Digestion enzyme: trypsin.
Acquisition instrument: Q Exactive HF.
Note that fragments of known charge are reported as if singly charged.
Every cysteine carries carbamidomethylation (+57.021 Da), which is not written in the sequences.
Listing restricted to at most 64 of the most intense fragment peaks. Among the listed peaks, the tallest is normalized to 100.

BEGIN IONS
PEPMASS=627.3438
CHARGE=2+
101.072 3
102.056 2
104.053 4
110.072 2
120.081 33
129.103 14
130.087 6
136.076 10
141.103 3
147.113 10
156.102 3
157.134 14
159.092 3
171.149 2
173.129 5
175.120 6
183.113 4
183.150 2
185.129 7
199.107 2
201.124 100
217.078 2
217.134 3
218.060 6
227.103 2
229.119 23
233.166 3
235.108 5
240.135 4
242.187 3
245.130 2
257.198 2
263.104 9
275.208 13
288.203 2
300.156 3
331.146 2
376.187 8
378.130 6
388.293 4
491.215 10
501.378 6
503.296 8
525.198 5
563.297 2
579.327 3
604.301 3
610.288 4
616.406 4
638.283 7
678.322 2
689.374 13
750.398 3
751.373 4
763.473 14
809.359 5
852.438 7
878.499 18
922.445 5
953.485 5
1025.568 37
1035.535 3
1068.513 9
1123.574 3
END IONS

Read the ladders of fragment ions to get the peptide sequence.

A neutral mass of 1252.673 Da follows from the precursor at m/z 627.3438 with charge 2+.

We read the y series from the C-terminus, starting from water plus a proton (19.018):
y1 147.113: +128.095 = K
y2 275.208: +128.095 = K
y3 388.293: +113.085 = L/I
y4 501.378: +113.085 = L/I
y5 616.406: +115.028 = D
y6 763.473: +147.067 = F
y7 878.499: +115.026 = D
y8 1025.568: +147.069 = F
The last y ion falls 228.11 short of MH+, which corresponds to a gap that could be D + L/I, or E + V, or M + P

Beginning at a proton (1.007), read the b ions from the N-terminus:
b2 229.119: +228.112 = a gap that could be D + L/I, or E + V, or M + P
b3 376.187: +147.068 = F
b4 491.215: +115.028 = D
b5 638.283: +147.068 = F

These singly charged ions give only part of the sequence: <gap 228.112>FDFDLLKK. I and L are not distinguished.

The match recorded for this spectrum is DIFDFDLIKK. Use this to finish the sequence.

228.112 Da is DI, whose residues add up to 228.111.
The whole peptide comes to 1252.670 Da, against 1252.673 measured.

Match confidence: near certain
Assigned peaks:
147.113,y(1)
275.208,y(2)
388.293,y(3)
501.378,y(4)
616.406,y(5)
763.473,y(6)
878.499,y(7)
1025.568,y(8)
229.119,b(2)
376.187,b(3)
491.215,b(4)
638.283,b(5)
129.103,y(1)-18
130.087,y(1)-17
257.198,y(2)-18
201.124,a(2)
610.288,a(5)
235.108,int(FD-28)
242.187,int(IK)
263.104,int(FD)
378.130,int(DFD)
525.198,int(FDFD)
120.081,Imm-F